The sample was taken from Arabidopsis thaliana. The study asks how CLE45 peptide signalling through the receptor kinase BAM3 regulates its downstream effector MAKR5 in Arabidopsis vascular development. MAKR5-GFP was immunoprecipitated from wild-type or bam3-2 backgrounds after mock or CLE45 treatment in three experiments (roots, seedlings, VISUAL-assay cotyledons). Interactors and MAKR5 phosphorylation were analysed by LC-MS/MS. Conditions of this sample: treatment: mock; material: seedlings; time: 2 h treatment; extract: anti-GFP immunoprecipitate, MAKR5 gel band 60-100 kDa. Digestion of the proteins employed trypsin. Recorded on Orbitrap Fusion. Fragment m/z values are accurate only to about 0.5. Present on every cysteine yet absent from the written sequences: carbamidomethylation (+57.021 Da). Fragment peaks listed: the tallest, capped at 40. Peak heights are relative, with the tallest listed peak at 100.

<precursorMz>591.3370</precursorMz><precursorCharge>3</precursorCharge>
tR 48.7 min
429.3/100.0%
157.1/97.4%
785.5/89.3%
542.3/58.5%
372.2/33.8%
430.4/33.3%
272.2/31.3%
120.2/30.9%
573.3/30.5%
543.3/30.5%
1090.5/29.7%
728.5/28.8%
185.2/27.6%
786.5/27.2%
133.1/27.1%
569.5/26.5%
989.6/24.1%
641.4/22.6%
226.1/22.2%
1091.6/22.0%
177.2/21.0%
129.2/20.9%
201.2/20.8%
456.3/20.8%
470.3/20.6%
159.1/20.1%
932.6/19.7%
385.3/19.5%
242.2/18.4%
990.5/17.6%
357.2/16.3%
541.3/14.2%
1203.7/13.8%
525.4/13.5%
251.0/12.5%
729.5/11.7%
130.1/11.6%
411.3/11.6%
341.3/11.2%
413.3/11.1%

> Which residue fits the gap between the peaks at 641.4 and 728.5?
Taking the difference yields 87.1, in agreement with serine (S), residue mass 87.0.

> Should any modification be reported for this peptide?
No, there is none to report.

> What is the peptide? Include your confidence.
- AIGVDILTGFGSVLGPQK | very high

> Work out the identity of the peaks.
372.2 [y3]; 429.3 [y4]; 542.3 [y5]; 272.2 [y5^2]; 641.4 [y6]; 728.5 [y7]; 785.5 [y8]; 932.6 [y9]; 989.6 [y10]; 1090.5 [y11]; 1203.7 [y12]; 185.2 [b2]; 242.2 [b3]; 341.3 [b4]; 456.3 [b5]; 569.5 [b6]; 411.3 [y4-18]; 525.4 [y5-17]; 157.1 [a2]; 541.3 [a6]; 129.2 [y1-18 or y2-18^2]; 120.2 [Imm-F]; 430.4 [y4+i]; 729.5 [y7+i]; 786.5 [y8+i]; 990.5 [y10+i]; 1091.6 [y11+i]

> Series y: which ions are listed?
y3, y4, y5, y6, y7, y8, y9, y10, y11 and y12.